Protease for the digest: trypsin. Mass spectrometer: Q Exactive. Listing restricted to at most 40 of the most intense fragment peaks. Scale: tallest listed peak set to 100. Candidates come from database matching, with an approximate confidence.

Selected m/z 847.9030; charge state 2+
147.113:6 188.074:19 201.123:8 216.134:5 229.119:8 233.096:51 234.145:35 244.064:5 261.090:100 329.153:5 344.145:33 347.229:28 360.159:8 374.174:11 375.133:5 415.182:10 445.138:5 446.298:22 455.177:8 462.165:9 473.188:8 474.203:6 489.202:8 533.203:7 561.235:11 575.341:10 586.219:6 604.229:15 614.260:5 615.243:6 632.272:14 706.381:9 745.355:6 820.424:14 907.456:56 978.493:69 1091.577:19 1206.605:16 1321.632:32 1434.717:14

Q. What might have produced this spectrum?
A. MEIDDLASNMEVISK (confident)

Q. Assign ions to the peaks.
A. 147.113 -> y1 | 201.123 -> int IS | 216.134 -> y2-18 | 229.119 -> int ID | 233.096 -> a2 | 234.145 -> y2 | 261.090 -> b2 | 344.145 -> int IDD | 347.229 -> y3 | 360.159 -> int MEV | 374.174 -> b3 | 375.133 -> int NME | 415.182 -> int DDLA | 446.298 -> y4 | 462.165 -> int SNME | 473.188 -> int EIDD | 474.203 -> int NMEV | 489.202 -> b4 | 575.341 -> y5 | 586.219 -> b5-18 | 604.229 -> b5 | 706.381 -> y6 | 820.424 -> y7 | 907.456 -> y8 | 978.493 -> y9 | 1091.577 -> y10 | 1206.605 -> y11 | 1321.632 -> y12 | 1434.717 -> y13

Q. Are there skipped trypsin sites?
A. Count: 0.

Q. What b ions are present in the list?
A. b2, b3, b4 and b5.

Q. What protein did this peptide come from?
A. Myosin-1 (Myh1, Q5SX40), residues 1233 to 1247.